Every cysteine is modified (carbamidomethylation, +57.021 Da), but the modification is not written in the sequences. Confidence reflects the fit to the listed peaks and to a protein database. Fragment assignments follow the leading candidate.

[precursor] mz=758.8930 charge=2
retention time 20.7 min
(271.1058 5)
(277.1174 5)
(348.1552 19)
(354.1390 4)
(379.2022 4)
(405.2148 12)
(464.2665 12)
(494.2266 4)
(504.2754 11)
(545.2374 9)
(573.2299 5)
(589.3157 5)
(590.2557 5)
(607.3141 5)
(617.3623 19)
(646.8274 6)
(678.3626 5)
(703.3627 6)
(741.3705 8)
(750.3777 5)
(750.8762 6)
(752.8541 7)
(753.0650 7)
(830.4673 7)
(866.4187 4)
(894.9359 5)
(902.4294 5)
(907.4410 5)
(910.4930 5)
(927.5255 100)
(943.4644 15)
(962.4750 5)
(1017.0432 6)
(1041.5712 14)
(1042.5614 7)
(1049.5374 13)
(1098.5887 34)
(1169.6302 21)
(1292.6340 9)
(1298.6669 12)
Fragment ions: internal FE = 277.1174, b3 = 348.1552, y8++ = 464.2665, y4 = 504.2754, b6-NH3 = 573.2299, b6 = 590.2557, y5 = 617.3623, p-NH3++ = 750.3777, p-NH3++ isotope = 750.8762, y7 = 830.4673, y8-NH3 = 910.4930, y8 = 927.5255, y9 = 1041.5712, y10 = 1098.5887, y11 = 1169.6302, y12 = 1298.6669
Likeliest peptide: AFEAGNPNVLVTER, very strong, 99%
Theoretical neutral mass: 1515.7682 Da; Matched intensity: 63%; Cleavages seen: 8 of 13; Order taken from the database: A1-F2, N8-V9, V11-R14

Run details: Species of origin: Myxococcus xanthus. Sample conditions: material: cells; treatment: biotin 100 µM and cephalexin 35 µg/ml; time: 4 h; medium: 1% CTT liquid medium; extract: streptavidin enrichment of biotinylated proteins, on-bead tryptic digest. Protease: trypsin. For these measurements the instrument was Orbitrap Exploris 480 and fragmentation was done by HCD.